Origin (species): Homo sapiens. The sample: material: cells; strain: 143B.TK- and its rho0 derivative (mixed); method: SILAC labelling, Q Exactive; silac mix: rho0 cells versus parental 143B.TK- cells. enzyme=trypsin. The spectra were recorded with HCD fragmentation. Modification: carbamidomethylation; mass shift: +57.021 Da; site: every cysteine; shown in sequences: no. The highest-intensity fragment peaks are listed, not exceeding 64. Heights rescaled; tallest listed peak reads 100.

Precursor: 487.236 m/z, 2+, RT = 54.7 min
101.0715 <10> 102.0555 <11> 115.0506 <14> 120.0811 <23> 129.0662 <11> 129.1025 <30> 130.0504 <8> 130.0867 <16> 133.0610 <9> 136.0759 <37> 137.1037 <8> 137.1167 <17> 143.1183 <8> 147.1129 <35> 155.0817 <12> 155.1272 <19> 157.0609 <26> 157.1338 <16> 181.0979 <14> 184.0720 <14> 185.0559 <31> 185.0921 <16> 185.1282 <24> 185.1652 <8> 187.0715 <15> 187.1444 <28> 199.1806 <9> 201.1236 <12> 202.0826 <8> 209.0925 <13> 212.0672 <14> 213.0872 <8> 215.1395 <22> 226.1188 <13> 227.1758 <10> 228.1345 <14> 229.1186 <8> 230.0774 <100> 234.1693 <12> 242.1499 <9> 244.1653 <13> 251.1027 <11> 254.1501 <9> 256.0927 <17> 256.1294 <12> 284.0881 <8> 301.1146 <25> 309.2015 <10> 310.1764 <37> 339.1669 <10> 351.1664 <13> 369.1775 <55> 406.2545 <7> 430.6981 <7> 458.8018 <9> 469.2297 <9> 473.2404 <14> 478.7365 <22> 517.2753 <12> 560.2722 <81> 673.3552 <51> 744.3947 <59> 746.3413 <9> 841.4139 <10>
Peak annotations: {"147.1129": "y1", "310.1764": "y2", "473.2404": "y3", "560.2722": "y4", "673.3552": "y5", "744.3947": "y6", "230.0774": "b2", "301.1146": "b3", "129.1025": "y1-H2O", "130.0867": "y1-NH3", "841.4139": "y7-NH3", "212.0672": "b2-H2O", "284.0881": "b3-NH3", "202.0826": "a2", "157.1338": "int AL-CO", "185.1282": "int AL", "201.1236": "int LS", "251.1027": "int SY", "136.0759": "imm(Y)"}
Potential peptides:
- N[Deamidated]NALSYYK - 0.50
- NN[Deamidated]ALSYYK - 0.45
The peaks do not settle the modification site.
Species: Homo sapiens
Measured neutral mass: 972.457 Da